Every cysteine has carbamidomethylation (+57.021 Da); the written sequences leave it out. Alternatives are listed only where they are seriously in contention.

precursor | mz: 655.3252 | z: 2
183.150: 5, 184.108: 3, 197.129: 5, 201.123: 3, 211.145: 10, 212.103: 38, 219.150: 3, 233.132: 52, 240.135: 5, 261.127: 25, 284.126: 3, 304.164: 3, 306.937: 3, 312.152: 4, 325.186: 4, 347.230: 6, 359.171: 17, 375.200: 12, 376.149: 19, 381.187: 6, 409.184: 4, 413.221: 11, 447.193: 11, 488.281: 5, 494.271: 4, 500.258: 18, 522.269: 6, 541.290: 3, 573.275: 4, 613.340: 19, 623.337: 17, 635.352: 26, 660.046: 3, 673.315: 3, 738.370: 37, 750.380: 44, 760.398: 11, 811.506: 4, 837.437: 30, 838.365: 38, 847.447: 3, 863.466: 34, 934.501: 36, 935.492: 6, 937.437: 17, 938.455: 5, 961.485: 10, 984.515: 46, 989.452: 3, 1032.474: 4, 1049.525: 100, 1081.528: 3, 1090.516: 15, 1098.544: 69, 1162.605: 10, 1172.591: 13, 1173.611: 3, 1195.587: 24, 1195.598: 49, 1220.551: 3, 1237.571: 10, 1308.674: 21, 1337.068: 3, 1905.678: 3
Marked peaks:
304.16	y2 +ER
375.20	y3 +A
488.28	y4 +I
635.35	y5 +F
750.38	y6 +D
863.47	y7 +L
934.50	y8 +A
1049.53	y9 +D
1162.61	y10 +L
261.13	b2 +M(ox)L
376.15	b3 +D
447.19	b4 +A
197.13	b2-CH4SO
233.13	a2
Peptide call: M(ox)LDALDFIAER - 0.99
Elemental formula: C57H92N14O19S; Calculated monoisotopic mass: 1308.6384 Da; Backbone bonds with an ion: 9 of 10; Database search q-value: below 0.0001; Source protein: serine--tRNA ligase (BJF96_g4712, A0A2J8DV40); Protein positions: 1-11; Protein's organism: Verticillium dahliae; Precursor neutral mass: 1308.636 Da; Order taken from the database: E10-R11

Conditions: Material from Verticillium dahliae JR2 was analysed. Proteins were digested with trypsin. Which instrument? Q Exactive HF. Multiply charged fragments may be listed at their singly charged m/z, since the data were charge-deconvoluted.